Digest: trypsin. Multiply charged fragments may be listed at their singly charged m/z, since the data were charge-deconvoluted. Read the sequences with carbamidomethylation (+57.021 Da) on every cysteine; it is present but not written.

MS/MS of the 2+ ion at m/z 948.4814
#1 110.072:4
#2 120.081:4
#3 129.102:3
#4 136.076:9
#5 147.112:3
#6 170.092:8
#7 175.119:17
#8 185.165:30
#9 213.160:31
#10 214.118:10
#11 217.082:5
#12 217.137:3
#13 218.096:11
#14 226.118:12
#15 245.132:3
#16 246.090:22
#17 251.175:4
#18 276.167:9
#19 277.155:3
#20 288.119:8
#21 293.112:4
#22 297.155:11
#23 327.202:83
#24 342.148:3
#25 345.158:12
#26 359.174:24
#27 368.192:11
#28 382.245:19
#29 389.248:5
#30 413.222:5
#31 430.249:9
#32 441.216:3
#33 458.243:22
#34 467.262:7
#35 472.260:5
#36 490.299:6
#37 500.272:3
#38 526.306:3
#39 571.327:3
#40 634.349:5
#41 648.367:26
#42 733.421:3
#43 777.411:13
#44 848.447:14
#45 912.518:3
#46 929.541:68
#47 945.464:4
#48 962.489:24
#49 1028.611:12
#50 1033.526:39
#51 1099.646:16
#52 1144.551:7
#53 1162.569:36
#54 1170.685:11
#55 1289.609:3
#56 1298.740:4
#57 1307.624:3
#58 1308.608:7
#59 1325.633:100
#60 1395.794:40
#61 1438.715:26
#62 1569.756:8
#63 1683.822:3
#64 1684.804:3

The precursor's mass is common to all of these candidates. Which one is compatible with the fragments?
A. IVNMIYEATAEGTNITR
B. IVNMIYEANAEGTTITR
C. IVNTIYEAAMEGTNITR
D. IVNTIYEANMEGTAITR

Final answer: B, IVNMIYEANAEGTTITR. Count of matched b and y ions: 14 for A, 17 for B, 7 for C and 7 for D.

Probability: 99%
Peak identities: 175.119 is y1, 276.167 is y2, 389.248 is y3, 490.299 is y4, 648.367 is y6, 777.411 is y7, 848.447 is y8, 962.489 is y9, 1033.526 is y10, 1162.569 is y11, 1325.633 is y12, 1438.715 is y13, 1569.756 is y14, 213.160 is b2, 327.202 is b3, 458.243 is b4, 571.327 is b5, 945.464 is y9-NH3, 1144.551 is y11-H2O, 1307.624 is y12-H2O, 1308.608 is y12-NH3, 441.216 is b4-NH3, 185.165 is a2, 430.249 is a4, 214.118 is int(VN), 217.137 is int(MI-CO), 218.096 is int(NM-CO), 245.132 is int(MI), 246.090 is int(NM), 277.155 is int(IY), 288.119 is int(EGT), 293.112 is int(YE), 345.158 is int(VNM), 359.174 is int(NMI), 136.076 is Y immonium